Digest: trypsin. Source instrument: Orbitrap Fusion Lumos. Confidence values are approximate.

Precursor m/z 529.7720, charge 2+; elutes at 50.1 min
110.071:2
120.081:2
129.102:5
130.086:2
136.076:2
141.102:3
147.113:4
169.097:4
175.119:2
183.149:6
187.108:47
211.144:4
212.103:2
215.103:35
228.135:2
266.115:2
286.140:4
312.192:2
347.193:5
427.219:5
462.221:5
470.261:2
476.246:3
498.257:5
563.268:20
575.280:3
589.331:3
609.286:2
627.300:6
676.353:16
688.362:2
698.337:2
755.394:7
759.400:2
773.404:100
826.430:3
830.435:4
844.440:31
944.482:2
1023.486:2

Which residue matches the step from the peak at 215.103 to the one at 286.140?
The gap equals 71.037 and corresponds to alanine (A), which has a residue mass of 71.037.

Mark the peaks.
- y1+, 147.11
- y3+, 347.19
- y4+, 462.22
- y5+, 563.27
- y6+, 676.35
- y7+, 773.40
- y8+, 844.44
- b2+, 215.10
- b3+, 286.14
- y1-H2O+, 129.10
- y1-NH3+, 130.09
- y7-H2O+, 755.39
- y8-H2O+, 826.43
- a2+, 187.11
- int. AP-CO, 141.10
- int. AP, 169.10
- int. PL-CO, 183.15
- int. PL, 211.14
- int. PLT, 312.19
- int. PLTD, 427.22
- int. PLTDA, 498.26
- int. PLTDAE, 627.30

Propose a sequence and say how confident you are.
1) DVAPLTDAEK (prob. 0.99)

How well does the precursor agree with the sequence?
The calculated value is m/z 529.7719, and the resulting error is +0.3 ppm.

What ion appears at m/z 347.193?
You are looking at y3+ at m/z 347.193, which corresponds to the last 3 residues (AEK), charge 1+.